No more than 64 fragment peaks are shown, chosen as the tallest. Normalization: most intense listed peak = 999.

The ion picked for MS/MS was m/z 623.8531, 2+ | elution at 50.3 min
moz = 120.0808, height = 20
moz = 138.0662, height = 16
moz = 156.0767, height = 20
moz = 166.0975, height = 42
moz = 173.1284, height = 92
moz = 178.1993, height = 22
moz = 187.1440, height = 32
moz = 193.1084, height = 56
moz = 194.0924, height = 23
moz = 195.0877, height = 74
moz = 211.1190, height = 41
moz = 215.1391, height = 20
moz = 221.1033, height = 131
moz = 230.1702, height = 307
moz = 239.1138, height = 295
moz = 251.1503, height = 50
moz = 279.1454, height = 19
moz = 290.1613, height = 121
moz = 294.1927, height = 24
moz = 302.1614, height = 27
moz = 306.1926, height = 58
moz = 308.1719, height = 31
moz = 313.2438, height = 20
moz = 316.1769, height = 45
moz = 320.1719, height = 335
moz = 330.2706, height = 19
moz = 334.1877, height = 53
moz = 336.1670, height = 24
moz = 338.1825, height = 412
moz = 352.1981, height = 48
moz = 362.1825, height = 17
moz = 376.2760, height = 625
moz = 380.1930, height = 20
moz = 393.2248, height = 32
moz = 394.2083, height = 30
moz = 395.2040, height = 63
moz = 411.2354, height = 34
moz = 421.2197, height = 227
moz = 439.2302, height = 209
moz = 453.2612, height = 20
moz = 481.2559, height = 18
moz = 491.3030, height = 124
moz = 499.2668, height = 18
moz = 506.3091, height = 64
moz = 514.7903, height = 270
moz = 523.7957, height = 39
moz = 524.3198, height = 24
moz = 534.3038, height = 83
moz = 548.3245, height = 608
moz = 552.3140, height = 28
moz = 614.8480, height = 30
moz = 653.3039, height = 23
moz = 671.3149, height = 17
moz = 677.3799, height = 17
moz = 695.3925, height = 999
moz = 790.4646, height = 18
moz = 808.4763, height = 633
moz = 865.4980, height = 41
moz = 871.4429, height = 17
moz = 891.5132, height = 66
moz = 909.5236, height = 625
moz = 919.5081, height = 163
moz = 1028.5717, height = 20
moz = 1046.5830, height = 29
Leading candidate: SLHTLFGDK(tmt) (0.99)
PTMs: a TMT 6/10/11-plex tag on K9 | Formula: C54[13C]4H92N13[15N]O16 | Precursor mass error: -0.3 ppm | Intensity explained: 85% | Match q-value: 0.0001 | Neutral mass: 1245.692 Da | Order not fixed by the main ion series: S1-L2
Peak labels:
376.2760 y1
491.3030 y2
548.3245 y3
695.3925 y4
808.4763 y5
909.5236 y6
1046.5830 y7
523.7957 y7^2
338.1825 b3
439.2302 b4
552.3140 b5
677.3799 y4-H2O
790.4646 y5-H2O
891.5132 y6-H2O
1028.5717 y7-H2O
514.7903 y7-H2O^2
320.1719 b3-H2O
421.2197 b4-H2O
534.3038 b5-H2O
173.1284 a2
411.2354 a4
524.3198 a5
614.8480 parent-H2O^2
187.1440 internal-TL-CO
211.1190 internal-HT-CO
215.1391 internal-TL
221.1033 internal-HT-H2O
239.1138 internal-HT
251.1503 internal-LH
334.1877 internal-LHT-H2O
352.1981 internal-LHT
499.2668 internal-HTLF
120.0808 immonium F
230.1702 whole tag

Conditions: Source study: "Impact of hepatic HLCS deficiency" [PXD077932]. In terms of species, the sample is from Mus musculus. Recorded for this sample: run type: fraction series; material: liver; genotype: Hlcs floxed; time: 24 h fasted; tmt mix: eGFP-injected control and iCre-injected Hlcs liver knockout; fraction: 5. Digest: trypsin. Fragmentation was carried out by HCD, with Orbitrap Fusion Lumos as the instrument.